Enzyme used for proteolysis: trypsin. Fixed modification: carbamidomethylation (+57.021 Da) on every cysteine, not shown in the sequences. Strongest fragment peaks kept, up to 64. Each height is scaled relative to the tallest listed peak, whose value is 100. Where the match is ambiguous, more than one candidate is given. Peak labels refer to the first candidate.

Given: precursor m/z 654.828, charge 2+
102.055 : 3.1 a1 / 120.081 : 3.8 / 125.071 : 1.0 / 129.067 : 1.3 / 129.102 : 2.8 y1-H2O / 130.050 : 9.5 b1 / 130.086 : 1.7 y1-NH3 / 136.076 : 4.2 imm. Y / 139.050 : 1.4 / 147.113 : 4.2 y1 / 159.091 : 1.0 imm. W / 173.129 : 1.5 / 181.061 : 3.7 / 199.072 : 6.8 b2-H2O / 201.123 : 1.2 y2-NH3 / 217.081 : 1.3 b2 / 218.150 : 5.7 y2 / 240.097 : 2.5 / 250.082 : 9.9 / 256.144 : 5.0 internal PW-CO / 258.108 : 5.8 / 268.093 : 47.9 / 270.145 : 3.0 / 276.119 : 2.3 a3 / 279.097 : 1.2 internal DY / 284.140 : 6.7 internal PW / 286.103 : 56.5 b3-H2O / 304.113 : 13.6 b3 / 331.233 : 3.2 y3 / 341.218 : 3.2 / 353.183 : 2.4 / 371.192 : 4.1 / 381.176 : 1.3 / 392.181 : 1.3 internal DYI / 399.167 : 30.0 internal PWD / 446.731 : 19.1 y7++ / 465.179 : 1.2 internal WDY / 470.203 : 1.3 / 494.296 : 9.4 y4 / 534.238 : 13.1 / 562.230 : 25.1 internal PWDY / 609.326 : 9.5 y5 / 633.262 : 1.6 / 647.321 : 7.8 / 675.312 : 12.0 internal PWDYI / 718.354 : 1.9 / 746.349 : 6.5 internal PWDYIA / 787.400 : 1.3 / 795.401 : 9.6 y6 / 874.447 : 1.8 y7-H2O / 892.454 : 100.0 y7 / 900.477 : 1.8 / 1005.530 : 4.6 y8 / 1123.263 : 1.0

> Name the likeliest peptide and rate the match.
[+42.0106]-SSSLPWDYIAK
P(correct): 0.99
Not ruled out: -

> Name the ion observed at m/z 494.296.
At m/z 494.296 the ion is y4, which denotes the last 4 residues (YIAK), charge 1+.

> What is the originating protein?
Uncharacterized protein (SMACR_02376, A0A8S8ZSM3), residues 2 to 12.

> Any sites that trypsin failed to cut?
None.

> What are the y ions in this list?
y1, y2, y3, y4, y5, y6, y7 and y8.